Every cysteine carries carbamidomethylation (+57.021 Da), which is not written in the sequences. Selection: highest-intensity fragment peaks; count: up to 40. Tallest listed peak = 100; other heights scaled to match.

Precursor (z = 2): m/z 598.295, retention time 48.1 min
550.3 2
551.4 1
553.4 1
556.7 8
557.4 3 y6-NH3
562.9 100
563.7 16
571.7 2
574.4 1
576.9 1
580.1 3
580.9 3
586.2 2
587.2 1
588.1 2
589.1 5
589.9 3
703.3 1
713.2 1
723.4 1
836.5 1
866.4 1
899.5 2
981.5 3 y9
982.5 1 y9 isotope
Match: DVDYEAALATK
Match confidence: 0.90
Modifications: none | Calculated mass: 1194.5768 Da | Matched intensity: 4% | Bonds covered: 1 of 10 | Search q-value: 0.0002 | Residues the ladder does not order: D1-V2, D3-K11

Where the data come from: Digestion: trypsin. Peptides were fragmented with CID. Fragment tolerance: 0.5 m/z.